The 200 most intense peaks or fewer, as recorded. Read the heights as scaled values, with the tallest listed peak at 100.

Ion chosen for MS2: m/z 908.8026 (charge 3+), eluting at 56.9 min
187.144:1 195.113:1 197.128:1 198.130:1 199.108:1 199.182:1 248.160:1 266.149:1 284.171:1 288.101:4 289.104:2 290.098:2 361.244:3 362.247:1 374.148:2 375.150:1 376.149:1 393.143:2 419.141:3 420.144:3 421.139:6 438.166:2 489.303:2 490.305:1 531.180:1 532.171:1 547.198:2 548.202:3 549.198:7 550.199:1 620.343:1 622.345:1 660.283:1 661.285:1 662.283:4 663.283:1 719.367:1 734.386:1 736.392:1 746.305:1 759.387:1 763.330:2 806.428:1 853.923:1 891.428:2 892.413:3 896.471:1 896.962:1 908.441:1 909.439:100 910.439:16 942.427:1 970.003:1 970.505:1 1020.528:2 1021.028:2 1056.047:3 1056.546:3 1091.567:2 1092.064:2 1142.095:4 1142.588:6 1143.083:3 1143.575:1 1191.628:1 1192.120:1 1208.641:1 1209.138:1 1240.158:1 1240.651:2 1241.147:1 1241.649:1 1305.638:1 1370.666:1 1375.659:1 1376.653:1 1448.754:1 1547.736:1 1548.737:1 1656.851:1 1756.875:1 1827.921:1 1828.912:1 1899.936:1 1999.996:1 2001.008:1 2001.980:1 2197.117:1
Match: ASSPVTAATFITENREAQNPELLHK
Confidence: 90%
Monoisotopic mass: 2723.3879 Da
Precursor mass error: -0.7 ppm
Protein: Anillin (Anln, Q8K298)
Residues: 291-315
Observed mass: 2723.386 Da
Fragment annotation: y2 284.171, y15++ 896.471, y16++ 970.003, y16++ M+1 970.505, y17++ 1020.528, y17++ M+1 1021.028, y18++ 1056.047, y18++ M+1 1056.546, y19++ 1091.567, y19++ M+1 1092.064, y20++ 1142.095, y20++ M+1 1142.588, y20++ M+2 1143.083, y20++ M+3 1143.575, y21++ 1191.628, y21++ M+1 1192.120, y22++ 1240.158, y22++ M+1 1240.651, y22++ M+2 1241.147, y22++ M+3 1241.649, y12 1448.754

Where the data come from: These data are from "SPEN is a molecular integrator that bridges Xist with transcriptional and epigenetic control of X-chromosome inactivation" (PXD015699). The sample was prepared from Mus musculus. Conditions of this sample: material: nuclear extract; extract: GFP-trap immunoprecipitate. The digest was prepared with trypsin. Acquisition: HCD on Q Exactive HF-X.